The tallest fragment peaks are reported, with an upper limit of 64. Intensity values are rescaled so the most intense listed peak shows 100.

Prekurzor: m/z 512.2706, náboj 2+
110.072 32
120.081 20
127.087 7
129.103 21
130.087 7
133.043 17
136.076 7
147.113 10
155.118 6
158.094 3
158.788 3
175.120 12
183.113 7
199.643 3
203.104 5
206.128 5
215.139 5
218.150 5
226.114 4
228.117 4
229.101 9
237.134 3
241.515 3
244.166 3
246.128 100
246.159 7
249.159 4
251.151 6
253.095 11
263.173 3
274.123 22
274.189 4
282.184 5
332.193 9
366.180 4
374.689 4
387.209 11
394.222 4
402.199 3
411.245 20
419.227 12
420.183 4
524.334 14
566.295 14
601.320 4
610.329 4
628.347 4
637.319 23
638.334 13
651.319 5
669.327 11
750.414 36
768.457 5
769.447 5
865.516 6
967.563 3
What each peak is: {"F immonium": 120.081, "y1-H2O": 129.103, "y1-NH3": 130.087, "a1": 133.043, "y1": 147.113, "y2": 218.150, "a2": 246.128, "b2": 274.123, "y3": 332.193, "b3": 387.209, "y4-NH3": 402.199, "y4": 419.227, "y5": 566.295, "y7": 750.414}
First choice: C[Carbamidomethyl]LLAFSNAK
Est. probability: 0.99
Modified residues: carbamidomethylation on C1
Formula: C45H74N12O13S
Precursor error: +4.6 ppm
Intensity explained: 50%
Cleavages seen: 7 of 8
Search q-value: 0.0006
Observed mass: 1022.527 Da

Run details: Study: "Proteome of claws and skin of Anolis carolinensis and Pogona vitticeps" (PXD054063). Species in the dataset: Anolis carolinensis and Pogona vitticeps. Conditions of this sample: material: back skin. Protein digestion was performed with trypsin. Note that the data were acquired on Orbitrap Exploris 480 with HCD fragmentation.